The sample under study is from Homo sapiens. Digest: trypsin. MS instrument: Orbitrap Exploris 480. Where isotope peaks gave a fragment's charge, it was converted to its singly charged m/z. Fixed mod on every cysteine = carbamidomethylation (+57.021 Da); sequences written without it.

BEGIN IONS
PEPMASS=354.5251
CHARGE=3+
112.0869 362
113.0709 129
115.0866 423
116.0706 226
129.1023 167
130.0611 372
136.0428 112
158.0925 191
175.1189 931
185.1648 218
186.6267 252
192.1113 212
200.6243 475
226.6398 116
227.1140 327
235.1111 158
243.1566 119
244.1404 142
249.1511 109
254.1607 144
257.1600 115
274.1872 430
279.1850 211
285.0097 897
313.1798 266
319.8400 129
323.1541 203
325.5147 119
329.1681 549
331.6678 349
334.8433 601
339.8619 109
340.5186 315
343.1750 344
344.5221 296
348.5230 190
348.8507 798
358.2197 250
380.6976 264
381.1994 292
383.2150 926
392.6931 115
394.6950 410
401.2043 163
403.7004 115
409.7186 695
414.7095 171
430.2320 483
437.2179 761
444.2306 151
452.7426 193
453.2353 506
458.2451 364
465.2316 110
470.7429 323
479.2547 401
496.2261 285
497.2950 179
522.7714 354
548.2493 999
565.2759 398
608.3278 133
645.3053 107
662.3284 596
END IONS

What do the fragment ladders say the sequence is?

Precursor neutral mass is 1060.553 Da (m/z 354.5251, charge state 3+).

y ladder from the C-terminus, baseline water + proton = 19.018:
y1 175.1189: +156.1011 = R
y2 274.1872: +99.0683 = V
y3 437.2179: +163.0307 = M(+31.99)
y4 565.2759: +128.0580 = Q
y5 662.3284: +97.0525 = P
What is left from the last y ion to MH+: 399.23 = a stretch of undetermined residues

b ladder, starting at 1.007 for a proton, read from the N-terminus:
b2 244.1404: +243.1331 = maybe D + K, or R + S; order not shown
b4 497.2950: +253.1546 = maybe P + R; order not shown

Across the two ladders, b 244.1404 to the complement of y 662.3284: 156.10 = R

Putting the steps together: <gap 243.1331>RPQM(diox)VR. This is not a full sequence.

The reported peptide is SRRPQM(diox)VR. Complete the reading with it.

- SR: calculated 243.133, observed 243.1331
The whole peptide comes to 1060.556 Da, against 1060.553 measured.

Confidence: probable
What each peak is:
y1+ +R 175.12
y2+ +V 274.19
y3+ +M(diox) 437.22
y4+ +Q 565.28
y5+ +P 662.33
y5++ 331.67
y6++ +R 409.72
y7+++ +R 325.51
b2+ +SR 244.14
b3++ +R 200.62
b4+ +P 497.30
b4++ 249.15
b5++ +Q 313.18
b6++ +M(diox) 394.70
b7++ +V 444.23
y1-NH3+ 158.09
y2-NH3+ 257.16
y4-NH3+ 548.25
y5-NH3+ 645.31
y5-NH3++ 323.15
y6-NH3++ 401.20
y7-NH3++ 479.25
b2-NH3+ 227.11
b3-NH3+ 383.22
b3-NH3++ 192.11
b5-NH3+ 608.33
precursor-H2O+++ 348.52
precursor-NH3+++ 348.85
internal-RP 254.16
imm R-NH3 112.09